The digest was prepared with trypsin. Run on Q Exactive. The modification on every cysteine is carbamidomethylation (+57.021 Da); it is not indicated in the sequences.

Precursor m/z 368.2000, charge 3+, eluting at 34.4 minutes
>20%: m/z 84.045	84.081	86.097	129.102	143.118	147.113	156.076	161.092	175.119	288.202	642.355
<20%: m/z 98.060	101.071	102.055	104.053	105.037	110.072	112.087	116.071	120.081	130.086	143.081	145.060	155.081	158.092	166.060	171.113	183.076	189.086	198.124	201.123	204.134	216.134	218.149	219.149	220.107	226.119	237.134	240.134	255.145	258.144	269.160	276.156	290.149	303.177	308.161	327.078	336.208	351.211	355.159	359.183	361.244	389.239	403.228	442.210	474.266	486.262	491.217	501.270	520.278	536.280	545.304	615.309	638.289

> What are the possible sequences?
TSGSKPAADIR (prob. 0.99)

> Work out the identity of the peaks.
175.12	y1
288.20	y2
403.23	y3
474.27	y4
545.30	y5
642.36	y6
501.27	y10(2+)
189.09	b2
158.09	y1-NH3
161.09	a2
240.13	internal-PAA
355.16	internal-PAAD
84.08	imm K-NH3
86.10	imm L/I
112.09	imm R-NH3

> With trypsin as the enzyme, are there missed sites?
No site was missed.